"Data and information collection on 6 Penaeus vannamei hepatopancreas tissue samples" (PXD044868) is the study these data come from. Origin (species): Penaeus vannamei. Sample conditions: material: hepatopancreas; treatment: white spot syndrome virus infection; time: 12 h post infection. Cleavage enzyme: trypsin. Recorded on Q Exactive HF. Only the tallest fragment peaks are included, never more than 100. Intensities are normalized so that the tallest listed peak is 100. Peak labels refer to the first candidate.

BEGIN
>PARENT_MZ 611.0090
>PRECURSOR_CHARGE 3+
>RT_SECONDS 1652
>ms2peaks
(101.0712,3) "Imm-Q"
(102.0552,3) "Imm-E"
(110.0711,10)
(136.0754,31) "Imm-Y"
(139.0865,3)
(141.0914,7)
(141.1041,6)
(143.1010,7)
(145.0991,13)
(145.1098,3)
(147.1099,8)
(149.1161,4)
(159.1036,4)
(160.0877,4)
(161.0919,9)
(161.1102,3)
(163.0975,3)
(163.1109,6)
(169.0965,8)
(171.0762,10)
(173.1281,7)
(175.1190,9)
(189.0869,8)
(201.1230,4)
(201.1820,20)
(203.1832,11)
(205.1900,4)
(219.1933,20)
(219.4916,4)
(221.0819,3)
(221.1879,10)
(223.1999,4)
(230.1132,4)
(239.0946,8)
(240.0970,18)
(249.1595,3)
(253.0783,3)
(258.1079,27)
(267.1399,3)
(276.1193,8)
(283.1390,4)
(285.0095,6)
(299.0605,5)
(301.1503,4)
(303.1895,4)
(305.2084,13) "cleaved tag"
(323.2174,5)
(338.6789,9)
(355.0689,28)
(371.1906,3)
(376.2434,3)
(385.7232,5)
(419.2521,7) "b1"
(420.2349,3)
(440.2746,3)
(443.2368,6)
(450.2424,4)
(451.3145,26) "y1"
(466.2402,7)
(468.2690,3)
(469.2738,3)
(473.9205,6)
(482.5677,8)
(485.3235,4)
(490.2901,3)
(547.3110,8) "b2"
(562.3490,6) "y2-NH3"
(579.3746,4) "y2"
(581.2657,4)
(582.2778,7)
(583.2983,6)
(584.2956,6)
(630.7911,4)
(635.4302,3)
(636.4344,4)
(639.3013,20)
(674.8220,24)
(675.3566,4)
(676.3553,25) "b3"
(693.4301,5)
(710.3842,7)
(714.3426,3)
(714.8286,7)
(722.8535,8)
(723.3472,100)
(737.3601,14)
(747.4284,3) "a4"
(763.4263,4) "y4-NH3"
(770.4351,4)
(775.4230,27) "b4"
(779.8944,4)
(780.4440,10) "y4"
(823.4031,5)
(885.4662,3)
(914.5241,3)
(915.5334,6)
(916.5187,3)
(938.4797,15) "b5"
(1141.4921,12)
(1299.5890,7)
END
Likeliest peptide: [iTRAQ8plex]-NQEVYLSNQK[iTRAQ8plex] (99%)
PTMs: an iTRAQ 8-plex tag on the N-terminus and an iTRAQ 8-plex tag on K10
Molecular formula: C66[13C]14H131N21[15N]2O25
Mass error: -2.5 ppm
Matched intensity: 21%
Bond coverage: 8 of 9
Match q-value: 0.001
Source protein: THO complex subunit 2 (C7M84_009528, A0A423T6H5)
Location: 227-236
Organism: Penaeus vannamei
Measured neutral mass: 1830.005 Da
Order not fixed by the main ion series: S7-N8